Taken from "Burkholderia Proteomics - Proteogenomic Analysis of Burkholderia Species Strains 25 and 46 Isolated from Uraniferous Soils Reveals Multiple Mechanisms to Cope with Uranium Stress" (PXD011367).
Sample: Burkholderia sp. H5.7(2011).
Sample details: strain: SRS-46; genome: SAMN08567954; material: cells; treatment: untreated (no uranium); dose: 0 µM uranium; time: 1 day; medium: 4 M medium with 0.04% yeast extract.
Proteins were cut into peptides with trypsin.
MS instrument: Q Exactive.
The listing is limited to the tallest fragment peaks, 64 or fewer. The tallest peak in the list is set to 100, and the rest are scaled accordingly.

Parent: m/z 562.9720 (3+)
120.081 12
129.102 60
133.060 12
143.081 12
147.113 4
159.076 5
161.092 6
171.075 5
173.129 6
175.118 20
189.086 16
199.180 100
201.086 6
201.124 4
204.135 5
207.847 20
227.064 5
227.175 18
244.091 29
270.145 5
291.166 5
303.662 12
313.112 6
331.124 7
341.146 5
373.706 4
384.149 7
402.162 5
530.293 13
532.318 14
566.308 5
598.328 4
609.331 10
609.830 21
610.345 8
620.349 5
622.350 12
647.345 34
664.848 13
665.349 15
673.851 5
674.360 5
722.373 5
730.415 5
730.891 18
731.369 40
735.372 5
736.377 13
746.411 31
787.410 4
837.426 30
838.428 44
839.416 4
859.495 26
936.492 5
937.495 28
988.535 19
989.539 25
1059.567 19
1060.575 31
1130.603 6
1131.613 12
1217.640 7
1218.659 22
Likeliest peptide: LIDQSAAEIVDTAK[Carbamidomethyl]R
Match confidence: 70%
Also possible: anything else, probability 30%
Measured neutral mass: 1685.894 Da
Marked peaks:
- a2, 199.180
- y5, 647.345
- y6, 746.411
- y7, 859.495
- y1, 175.118
- y9, 1059.567
- y8, 988.535
- b2, 227.175
- y12-NH3++ iso1, 665.349
- y4, 532.318
- y9++, 530.293
- y12-NH3++, 664.848
- y11++, 609.331
- y11, 1217.640
- internal-DQS, 331.124
- y10, 1130.603
- internal-DQS-H2O, 313.112
- internal-DQSA, 402.162
- y6++, 373.706
- y14++, 787.410